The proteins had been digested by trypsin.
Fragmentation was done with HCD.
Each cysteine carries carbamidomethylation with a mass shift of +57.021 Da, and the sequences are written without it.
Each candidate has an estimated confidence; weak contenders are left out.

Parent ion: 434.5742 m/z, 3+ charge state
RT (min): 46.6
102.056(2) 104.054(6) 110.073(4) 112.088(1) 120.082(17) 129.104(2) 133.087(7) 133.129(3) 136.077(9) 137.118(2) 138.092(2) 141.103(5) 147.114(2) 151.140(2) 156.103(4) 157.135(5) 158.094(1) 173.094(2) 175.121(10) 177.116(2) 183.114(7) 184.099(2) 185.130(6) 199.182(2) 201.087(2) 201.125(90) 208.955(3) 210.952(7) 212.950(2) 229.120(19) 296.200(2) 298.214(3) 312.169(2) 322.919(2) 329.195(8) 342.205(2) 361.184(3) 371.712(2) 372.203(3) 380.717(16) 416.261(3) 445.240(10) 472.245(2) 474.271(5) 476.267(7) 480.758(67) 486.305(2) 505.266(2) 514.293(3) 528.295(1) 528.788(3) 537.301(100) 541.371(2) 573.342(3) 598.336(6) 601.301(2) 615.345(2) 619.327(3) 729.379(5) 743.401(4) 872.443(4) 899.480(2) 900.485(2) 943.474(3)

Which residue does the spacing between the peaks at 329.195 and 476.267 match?
gap=147.072; residue=phenylalanine (F); residue mass=147.068

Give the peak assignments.
y1 175.121, y3 329.195, y4 476.267, y6^2 380.717, y7^2 445.240, y8^2 480.758, y9^2 537.301, b2 229.120, b3 342.205, y1-NH3 158.094, y3-NH3 312.169, y5-NH3 615.345, y6-NH3 743.401, y6-NH3^2 372.203, y7-NH3 872.443, y8-NH3 943.474, y8-NH3^2 472.245, y9-H2O^2 528.295, y9-NH3^2 528.788, a2 201.125, int LA-CO 157.135, int AE-CO 173.094, int LA 185.130, int AE 201.087, int LLA 298.214, immonium E 102.056, immonium R-NH3 112.088, immonium F 120.082

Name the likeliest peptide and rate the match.
DLLAEQRFPGR, 0.99

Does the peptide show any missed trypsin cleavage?
1 altogether: after R7.

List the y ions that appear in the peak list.
y1, y3, y4, y6, y7, y8 and y9.

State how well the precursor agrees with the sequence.
Against the calculated m/z of 434.5702, the error is +9.2 ppm.